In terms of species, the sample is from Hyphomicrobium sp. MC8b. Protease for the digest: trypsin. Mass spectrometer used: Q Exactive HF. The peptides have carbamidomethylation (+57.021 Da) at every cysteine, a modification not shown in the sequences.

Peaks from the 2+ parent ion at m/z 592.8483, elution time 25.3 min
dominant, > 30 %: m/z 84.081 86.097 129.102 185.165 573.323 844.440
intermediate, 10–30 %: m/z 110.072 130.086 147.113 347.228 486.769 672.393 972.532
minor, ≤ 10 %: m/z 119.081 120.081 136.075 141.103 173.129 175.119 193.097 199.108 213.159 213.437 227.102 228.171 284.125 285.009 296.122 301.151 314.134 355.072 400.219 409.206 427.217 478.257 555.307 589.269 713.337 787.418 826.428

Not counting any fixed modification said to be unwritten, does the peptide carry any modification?
The answer is no.

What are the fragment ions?
y1 +K 147.113, y3 +SL 347.228, y5 +PE 573.323, y6 +V 672.393, y7 +D 787.418, y8 +G 844.440, y9 +K 972.532, y9++ 486.769, b2 +IV 213.159, y1-H2O 129.102, y1-NH3 130.086, y5-H2O 555.307, y8-H2O 826.428, y9-NH3++ 478.257, a2 185.165, internal-PE-CO 199.108, internal-PE 227.102, internal-VK 228.171, internal-PES-H2O 296.122, internal-KGD 301.151, internal-PES 314.134, internal-VKGD 400.219, internal-PESL 427.217, immonium K-NH3 84.081, immonium L/I 86.097

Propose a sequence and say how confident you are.
IVKGDVPESLK
Match confidence: 0.99